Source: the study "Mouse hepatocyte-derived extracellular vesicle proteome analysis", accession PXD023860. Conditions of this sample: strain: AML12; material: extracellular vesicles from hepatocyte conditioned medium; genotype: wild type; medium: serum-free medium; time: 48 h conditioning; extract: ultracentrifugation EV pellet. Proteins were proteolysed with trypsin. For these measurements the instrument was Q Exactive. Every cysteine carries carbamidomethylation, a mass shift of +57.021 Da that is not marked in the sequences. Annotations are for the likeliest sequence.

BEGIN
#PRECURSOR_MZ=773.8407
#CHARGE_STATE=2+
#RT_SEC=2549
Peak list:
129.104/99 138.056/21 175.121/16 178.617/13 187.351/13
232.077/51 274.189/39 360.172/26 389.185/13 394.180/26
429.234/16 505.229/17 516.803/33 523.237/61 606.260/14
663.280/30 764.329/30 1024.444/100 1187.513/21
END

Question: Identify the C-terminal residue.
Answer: Residue: lysine (K).

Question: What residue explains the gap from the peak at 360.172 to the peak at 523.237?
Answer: Gap of 163.065 observed, consistent with residue mass 163.063 for tyrosine (Y).

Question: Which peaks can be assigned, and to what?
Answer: {"394.180": "y3", "606.260": "y5", "663.280": "y6", "764.329": "y7", "1024.444": "y9", "1187.513": "y10", "232.077": "b2", "360.172": "b3", "523.237": "b4", "129.104": "y1-18", "505.229": "b4-18"}

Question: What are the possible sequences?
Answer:
1. ACKYPYTGPDCSK	0.99

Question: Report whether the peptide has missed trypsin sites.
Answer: Missed sites: 1, after K3.

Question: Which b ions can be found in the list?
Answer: b2, b3 and b4.

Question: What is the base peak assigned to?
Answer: m/z 1024.444 is labelled y9, which refers to the last 9 residues (PYTGPDCSK), charge 1+.